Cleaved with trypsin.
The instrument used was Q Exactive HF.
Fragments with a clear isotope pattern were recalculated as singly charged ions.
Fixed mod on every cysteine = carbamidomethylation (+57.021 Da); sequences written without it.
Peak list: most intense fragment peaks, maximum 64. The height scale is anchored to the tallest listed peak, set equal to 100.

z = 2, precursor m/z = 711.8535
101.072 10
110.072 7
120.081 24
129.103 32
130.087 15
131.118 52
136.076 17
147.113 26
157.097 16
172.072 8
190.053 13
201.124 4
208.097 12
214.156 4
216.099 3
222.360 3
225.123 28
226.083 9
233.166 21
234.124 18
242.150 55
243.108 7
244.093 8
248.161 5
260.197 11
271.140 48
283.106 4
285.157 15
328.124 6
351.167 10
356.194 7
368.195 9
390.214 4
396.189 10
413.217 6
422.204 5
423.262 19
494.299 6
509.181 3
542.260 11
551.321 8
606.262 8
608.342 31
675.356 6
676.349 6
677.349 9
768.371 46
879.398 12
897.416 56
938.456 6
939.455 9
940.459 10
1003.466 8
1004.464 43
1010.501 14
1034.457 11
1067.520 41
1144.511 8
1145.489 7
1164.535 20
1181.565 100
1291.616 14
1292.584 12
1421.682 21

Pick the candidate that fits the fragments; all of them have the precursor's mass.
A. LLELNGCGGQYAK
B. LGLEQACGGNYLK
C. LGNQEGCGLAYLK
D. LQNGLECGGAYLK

D, sequence LQNGLECGGAYLK. Matched b and y ions by option: 1 for A, 3 for B, 8 for C and 14 for D.

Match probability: 99%
Identified fragments:
101.072	immonium Q
129.103	y1-H2O
130.087	y1-NH3
136.076	immonium Y
147.113	y1
172.072	NG internal
214.156	a2
225.123	b2-NH3
242.150	b2
243.108	QN internal
260.197	y2
285.157	NGL internal
356.194	b3
396.189	b4-NH3
413.217	b4
423.262	y3
494.299	y4
551.321	y5
608.342	y6
768.371	y7
879.398	y8-H2O
897.416	y8
1010.501	y9
1067.520	y10
1164.535	y11-NH3
1181.565	y11
1291.616	y12-H2O